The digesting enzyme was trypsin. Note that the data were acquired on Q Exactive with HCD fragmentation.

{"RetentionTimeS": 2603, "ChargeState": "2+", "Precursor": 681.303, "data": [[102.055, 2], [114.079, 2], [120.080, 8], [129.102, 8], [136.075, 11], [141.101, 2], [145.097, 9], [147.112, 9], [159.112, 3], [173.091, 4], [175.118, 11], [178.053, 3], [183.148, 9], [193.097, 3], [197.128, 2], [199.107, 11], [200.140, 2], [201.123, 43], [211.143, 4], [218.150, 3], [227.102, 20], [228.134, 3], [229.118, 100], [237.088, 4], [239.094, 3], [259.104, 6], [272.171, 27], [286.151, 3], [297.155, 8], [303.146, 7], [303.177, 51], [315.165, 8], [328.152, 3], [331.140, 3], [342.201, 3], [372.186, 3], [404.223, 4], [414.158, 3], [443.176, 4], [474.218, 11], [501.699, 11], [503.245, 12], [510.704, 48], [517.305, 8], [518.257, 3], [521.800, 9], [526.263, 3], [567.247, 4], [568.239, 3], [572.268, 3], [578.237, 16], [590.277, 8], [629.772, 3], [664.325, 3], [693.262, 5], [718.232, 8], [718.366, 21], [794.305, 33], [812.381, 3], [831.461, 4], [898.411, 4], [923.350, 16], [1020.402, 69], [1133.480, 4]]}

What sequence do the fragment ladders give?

The precursor, m/z 681.303 with charge state 2+, has neutral mass 1360.591 Da.

y series read C-terminus first; origin at water plus a proton (19.018):
y1 175.118: +156.100 = R
y2 303.177: +128.059 = Q
y4 578.237: +275.060 = a gap, perhaps C(+57.02) + D
y5 693.262: +115.025 = D
y6 794.305: +101.043 = T
y7 923.350: +129.045 = E
y8 1020.402: +97.052 = P
y9 1133.480: +113.078 = L/I
Spacing between the final y ion and MH+: 228.12 = a gap, perhaps D + L/I, or E + V

b series from the N-terminal end, starting value H+ (1.007):
b2 229.118: +228.111 = a gap, perhaps D + L/I, or E + V, or M + P
b3 342.201: +113.083 = L/I

From these steps alone: [228.111 Da]LPETD[275.060 Da]QR. Read L as L or I.

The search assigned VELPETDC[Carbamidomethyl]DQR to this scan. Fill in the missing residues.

- VE: calculated 228.111, observed 228.111
- C[Carbamidomethyl]D: calculated 275.058, observed 275.060
Its calculated mass is 1360.593 Da, and the precursor gives 1360.591.

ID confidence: confident, 99%
Matched peaks:
175.118	y1 +R
303.177	y2 +Q
578.237	y4 +C[Carbamidomethyl]D
693.262	y5 +D
794.305	y6 +T
923.350	y7 +E
1020.402	y8 +P
510.704	y8++
1133.480	y9 +L
567.247	y9++
229.118	b2 +VE
342.201	b3 +L
286.151	y2-NH3
501.699	y8-H2O++
201.123	a2
183.148	LP-CO internal
199.107	PE-CO internal
211.143	LP internal
227.102	PE internal
443.176	PETD internal
718.232	PETDC[Carbamidomethyl]D internal
102.055	imm. E